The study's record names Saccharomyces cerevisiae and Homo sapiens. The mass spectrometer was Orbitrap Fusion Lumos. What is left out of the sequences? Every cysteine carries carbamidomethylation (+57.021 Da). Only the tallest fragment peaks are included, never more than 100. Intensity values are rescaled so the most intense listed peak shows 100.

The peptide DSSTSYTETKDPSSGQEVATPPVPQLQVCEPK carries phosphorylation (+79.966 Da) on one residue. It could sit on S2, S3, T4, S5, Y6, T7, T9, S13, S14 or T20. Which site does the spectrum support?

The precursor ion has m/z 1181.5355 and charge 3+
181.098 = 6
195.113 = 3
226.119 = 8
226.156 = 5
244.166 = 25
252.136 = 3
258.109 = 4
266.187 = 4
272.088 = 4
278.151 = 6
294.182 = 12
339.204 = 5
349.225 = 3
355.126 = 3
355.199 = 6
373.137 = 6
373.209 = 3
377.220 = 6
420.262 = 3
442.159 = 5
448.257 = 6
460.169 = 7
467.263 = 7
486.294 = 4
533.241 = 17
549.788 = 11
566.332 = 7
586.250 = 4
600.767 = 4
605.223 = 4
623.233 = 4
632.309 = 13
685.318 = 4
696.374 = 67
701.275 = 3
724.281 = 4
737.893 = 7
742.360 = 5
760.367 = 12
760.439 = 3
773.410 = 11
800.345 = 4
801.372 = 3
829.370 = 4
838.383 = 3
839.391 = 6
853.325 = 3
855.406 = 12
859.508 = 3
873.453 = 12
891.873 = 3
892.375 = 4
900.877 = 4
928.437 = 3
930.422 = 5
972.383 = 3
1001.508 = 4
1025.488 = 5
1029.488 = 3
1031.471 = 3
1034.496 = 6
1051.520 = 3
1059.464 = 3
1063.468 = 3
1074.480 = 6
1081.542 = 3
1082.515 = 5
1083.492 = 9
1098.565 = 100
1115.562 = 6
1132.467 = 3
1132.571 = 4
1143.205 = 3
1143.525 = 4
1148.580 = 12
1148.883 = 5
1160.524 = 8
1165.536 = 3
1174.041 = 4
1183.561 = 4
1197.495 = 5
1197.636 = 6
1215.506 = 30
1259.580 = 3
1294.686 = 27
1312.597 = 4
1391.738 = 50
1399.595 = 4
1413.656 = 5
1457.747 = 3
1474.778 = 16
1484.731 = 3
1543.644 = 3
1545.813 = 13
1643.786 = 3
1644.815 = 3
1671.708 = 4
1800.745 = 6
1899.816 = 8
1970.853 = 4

On the basis of b16 at 1671.708, b17 at 1800.745 and b18 at 1899.816, the site that fits is T20, not S14. The assignment to T20 agrees with b13 at 1399.595, b17 at 1800.745 and b18 at 1899.816, while the assignment to S13 does not. Ion(s) b11 at 1215.506, b17 at 1800.745 and b18 at 1899.816: match for T20, no match for T9. T20 carries the modification: DSSTSYTETKDPSSGQEVAT(ph)PPVPQLQVCEPK.

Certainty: secure, 99%
Ion assignments:
195.113 → int PP
226.119 → int PQ
226.156 → y2-18
244.166 → y2
258.109 → int QE
272.088 → b3-18
294.182 → int PPV
339.204 → int PQL
355.199 → y3-18
373.137 → b4-18
373.209 → y3
460.169 → b5-18
467.263 → int PQLQ
533.241 → y4
549.788 → y9^2+
566.332 → int PQLQV
586.250 → int PSSGQE
623.233 → b6-18
632.309 → y5
696.374 → y12^2+
724.281 → b7-18
737.893 → y13-98^2+
742.360 → y6-18
760.367 → y6
773.410 → y14-98^2+
853.325 → b8-18
873.453 → y7
891.873 → b17-18^2+
892.375 → b17-18^2+ isotope
900.877 → b17^2+
972.383 → b9
1001.508 → y8
1081.542 → y9-17
1098.565 → y9
1115.562 → y21-98^2+
1143.205 → y31^3+
1143.525 → y31^3+ isotope
1148.883 → precursor-98^3+
1174.041 → b23-98^2+
1197.495 → b11-18
1197.636 → y10
1215.506 → b11
1294.686 → y11
1391.738 → y12
1399.595 → b13
1474.778 → y13-98
1543.644 → b15
1545.813 → y14-98
1643.786 → y14
1644.815 → y14 isotope
1671.708 → b16
1800.745 → b17
1899.816 → b18
1970.853 → b19